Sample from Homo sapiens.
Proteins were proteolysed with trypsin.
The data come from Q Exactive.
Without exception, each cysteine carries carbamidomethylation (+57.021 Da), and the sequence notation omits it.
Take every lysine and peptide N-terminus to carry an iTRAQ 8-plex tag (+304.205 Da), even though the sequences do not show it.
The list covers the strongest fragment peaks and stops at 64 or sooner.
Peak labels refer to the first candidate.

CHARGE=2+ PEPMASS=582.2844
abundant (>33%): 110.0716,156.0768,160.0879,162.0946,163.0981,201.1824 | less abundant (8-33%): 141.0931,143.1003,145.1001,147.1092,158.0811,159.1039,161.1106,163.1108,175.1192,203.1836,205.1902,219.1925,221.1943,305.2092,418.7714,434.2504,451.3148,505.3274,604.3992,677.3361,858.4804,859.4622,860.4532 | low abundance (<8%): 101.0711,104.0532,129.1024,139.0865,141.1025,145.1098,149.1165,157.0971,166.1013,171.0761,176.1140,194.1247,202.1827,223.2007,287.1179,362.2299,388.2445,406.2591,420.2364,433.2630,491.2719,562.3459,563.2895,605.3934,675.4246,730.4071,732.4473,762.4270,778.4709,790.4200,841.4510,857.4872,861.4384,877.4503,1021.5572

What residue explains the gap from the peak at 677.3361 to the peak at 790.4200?
Delta = 113.0839; match: leucine or isoleucine (L/I) (residue mass 113.0841).

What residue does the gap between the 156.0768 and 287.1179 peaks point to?
Taking the difference yields 131.0411, in agreement with methionine (M), residue mass 131.0405.

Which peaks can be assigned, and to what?
104.05 -> imm M; 110.07 -> imm H; 156.08 -> y1; 287.12 -> y2; 305.21 -> intact tag; 406.26 -> a1; 434.25 -> b1; 563.29 -> b2; 677.34 -> b3; 762.43 -> a4; 790.42 -> b4; 859.46 -> b5-H2O; 877.45 -> b5

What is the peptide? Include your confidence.
EENLSMH, 0.98

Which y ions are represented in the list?
y1 and y2.

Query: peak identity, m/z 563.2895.
The m/z 563.2895 peak is b2, meaning the first 2 residues (EE), charge 1+.